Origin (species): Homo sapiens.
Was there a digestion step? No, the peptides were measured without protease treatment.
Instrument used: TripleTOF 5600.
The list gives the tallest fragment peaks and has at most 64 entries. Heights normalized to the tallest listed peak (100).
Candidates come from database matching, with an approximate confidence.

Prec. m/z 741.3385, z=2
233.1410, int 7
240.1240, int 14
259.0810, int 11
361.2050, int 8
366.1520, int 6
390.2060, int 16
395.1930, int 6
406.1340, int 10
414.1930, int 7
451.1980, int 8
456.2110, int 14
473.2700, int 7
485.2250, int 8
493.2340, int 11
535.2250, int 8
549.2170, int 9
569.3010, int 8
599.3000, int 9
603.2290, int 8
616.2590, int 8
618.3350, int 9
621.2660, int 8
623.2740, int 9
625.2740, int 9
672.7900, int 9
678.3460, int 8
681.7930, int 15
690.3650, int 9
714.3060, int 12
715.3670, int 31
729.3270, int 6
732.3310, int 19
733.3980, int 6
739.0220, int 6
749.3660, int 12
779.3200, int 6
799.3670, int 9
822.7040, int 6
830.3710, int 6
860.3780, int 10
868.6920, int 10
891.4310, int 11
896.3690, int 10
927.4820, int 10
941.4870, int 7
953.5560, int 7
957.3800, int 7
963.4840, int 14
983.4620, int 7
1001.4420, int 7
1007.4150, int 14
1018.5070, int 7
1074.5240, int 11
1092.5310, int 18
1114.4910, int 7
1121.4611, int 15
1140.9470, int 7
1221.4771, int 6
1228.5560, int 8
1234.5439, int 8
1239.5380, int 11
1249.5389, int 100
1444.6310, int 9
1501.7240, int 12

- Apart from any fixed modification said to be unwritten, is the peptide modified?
  Yes, record oxidation on M3.

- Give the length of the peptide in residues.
  The peptide has 12 residues.

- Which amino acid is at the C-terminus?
  T = threonine.

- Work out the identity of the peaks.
    233.1410 y2
  361.2050 y3
  616.2590 b10-18^2
  618.3350 y5
  625.2740 b10^2
  672.7900 b11-18^2
  681.7930 b11^2
  715.3670 y6-18
  732.3310 precursor-18^2
  733.3980 y6
  963.4840 y8
  1074.5240 y9-18
  1092.5310 y9
  1121.4611 b9
  1239.5380 y10
  1249.5389 b10

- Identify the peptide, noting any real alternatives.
  IEM(ox)EETDKEQLT (prob. 99%)

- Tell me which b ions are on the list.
  b9, b10 and b11.

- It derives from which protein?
  TNFAIP3-interacting protein 1 (TNIP1, Q15025), residues 374 to 385.

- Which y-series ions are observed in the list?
  y2, y3, y5, y6, y8, y9 and y10.

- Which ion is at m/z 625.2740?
  That's b10^2 at m/z 625.2740, in other words the first 10 residues (IEMEETDKEQ), charge 2+.